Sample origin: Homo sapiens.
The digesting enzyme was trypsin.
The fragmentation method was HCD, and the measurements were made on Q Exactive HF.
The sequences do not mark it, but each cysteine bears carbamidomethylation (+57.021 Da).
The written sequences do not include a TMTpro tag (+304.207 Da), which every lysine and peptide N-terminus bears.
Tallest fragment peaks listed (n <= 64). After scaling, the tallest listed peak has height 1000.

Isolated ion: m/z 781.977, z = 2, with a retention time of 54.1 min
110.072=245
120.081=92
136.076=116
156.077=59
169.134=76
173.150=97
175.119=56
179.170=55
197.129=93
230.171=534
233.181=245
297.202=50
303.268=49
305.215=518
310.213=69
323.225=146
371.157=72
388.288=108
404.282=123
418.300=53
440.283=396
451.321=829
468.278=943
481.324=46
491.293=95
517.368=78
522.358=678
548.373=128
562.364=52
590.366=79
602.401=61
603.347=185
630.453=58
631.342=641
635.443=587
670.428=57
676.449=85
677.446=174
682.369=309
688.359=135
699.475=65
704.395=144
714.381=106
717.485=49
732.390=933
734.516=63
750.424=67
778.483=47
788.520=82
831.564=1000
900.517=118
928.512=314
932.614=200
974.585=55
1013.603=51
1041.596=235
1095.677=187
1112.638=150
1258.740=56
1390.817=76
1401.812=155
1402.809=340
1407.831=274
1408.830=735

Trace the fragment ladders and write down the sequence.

The precursor m/z of 781.977 at charge 2+ translates to a neutral mass of 1561.939 Da.

Series: y; read from: C-terminus; start: water plus a proton (19.018):
y1 451.321: +432.303 = K(+304.21)
y2 522.358: +71.037 = A
y3 635.443: +113.085 = L/I
y4 734.516: +99.073 = V
y5 831.564: +97.048 = P
y6 932.614: +101.050 = T
y7 1095.677: +163.063 = Y
End of the y ladder to MH+: 467.27 = Y with the terminal +304.21

b ladder (N-terminus first), start = proton (1.007):
b1 468.278: +467.271 = Y with the terminal +304.21
b2 631.342: +163.064 = Y
b3 732.390: +101.048 = T
b5 928.512: +196.122 = perhaps P + V (order unknown)
b6 1041.596: +113.084 = L/I
b7 1112.638: +71.042 = A
From the final b ion to the whole peptide (MH+ minus water): 432.30 = K(+304.21)

The match is YYTPVLAK (calculated mass 1561.937 Da). These steps cannot tell L from I.

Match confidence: 0.99
Interpreted peaks: 136.08 [Imm-Y]; 169.13 [PV-CO internal]; 197.13 [PV internal]; 305.22 [cleaved tag]; 310.21 [PVL internal]; 440.28 [a1]; 451.32 [y1]; 468.28 [b1]; 522.36 [y2]; 603.35 [a2]; 631.34 [b2]; 635.44 [y3]; 704.40 [a3]; 714.38 [b3-H2O]; 717.49 [y4-NH3]; 732.39 [b3]; 734.52 [y4]; 831.56 [y5]; 900.52 [a5]; 928.51 [b5]; 932.61 [y6]; 1013.60 [a6]; 1041.60 [b6]; 1095.68 [y7]; 1112.64 [b7]